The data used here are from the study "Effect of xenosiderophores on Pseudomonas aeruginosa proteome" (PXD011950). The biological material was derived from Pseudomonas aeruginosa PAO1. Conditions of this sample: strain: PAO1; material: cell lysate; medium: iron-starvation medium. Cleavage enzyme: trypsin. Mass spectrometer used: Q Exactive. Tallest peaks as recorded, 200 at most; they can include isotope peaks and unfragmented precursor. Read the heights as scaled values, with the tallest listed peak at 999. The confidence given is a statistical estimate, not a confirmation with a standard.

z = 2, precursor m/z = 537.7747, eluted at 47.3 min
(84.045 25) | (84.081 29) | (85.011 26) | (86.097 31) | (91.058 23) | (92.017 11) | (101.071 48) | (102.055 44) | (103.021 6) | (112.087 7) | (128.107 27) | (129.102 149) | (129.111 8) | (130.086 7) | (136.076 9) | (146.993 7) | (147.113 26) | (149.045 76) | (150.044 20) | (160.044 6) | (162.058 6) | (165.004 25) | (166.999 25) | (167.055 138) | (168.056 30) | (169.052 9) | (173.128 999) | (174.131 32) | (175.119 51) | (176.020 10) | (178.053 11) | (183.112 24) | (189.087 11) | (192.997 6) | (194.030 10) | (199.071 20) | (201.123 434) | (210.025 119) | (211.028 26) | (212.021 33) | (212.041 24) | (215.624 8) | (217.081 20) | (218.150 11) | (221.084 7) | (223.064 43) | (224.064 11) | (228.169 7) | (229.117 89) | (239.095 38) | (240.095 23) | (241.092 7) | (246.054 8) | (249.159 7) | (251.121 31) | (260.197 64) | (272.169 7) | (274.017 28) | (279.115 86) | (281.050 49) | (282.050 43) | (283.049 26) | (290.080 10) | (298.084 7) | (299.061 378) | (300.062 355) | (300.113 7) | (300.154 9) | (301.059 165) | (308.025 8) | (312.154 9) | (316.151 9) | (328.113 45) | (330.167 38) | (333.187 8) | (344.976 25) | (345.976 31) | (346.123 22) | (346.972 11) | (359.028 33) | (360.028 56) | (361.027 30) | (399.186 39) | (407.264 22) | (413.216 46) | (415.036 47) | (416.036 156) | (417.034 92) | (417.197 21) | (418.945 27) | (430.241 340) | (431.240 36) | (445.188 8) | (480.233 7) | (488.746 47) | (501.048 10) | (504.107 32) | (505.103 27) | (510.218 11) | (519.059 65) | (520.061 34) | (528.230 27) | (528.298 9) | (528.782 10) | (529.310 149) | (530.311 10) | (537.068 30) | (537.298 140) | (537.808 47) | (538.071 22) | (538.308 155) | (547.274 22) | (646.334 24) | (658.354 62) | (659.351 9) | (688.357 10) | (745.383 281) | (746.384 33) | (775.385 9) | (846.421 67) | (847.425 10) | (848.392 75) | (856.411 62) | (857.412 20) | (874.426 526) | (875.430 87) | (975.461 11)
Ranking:
* TVESEVPSAR [0.99]
Modified residues: none
Precursor mass error: -0.4 ppm
Protein match: PvdL (pvdL, Q9I157)
Protein positions: 468-477
Taxon: Pseudomonas aeruginosa
Neutral mass: 1073.535 Da
Residues the ladder does not order: T1-V2, S8-A9
Identified fragments: imm E-H2O = 84.045; imm E = 102.055; imm R-NH3 = 112.087; a2 = 173.128; a2 isotope = 174.131; y1 = 175.119; b2-H2O = 183.112; int. ES-CO = 189.087; int. ES-H2O = 199.071; b2 = 201.123; int. ES = 217.081; int. VE = 229.117; b3-H2O = 312.154; int. VES = 316.151; int. ESE-H2O = 328.113; b3 = 330.167; y3 = 333.187; int. ESE = 346.123; b4-H2O = 399.186; y4-NH3 = 413.216; b4 = 417.197; y4 = 430.241; y4 isotope = 431.240; b5-H2O = 528.230; y5 = 529.310; y5 isotope = 530.311; y6 = 658.354; y6 isotope = 659.351; y7 = 745.383; y7 isotope = 746.384; y8-H2O = 856.411; y8-H2O isotope = 857.412; y8 = 874.426; y8 isotope = 875.430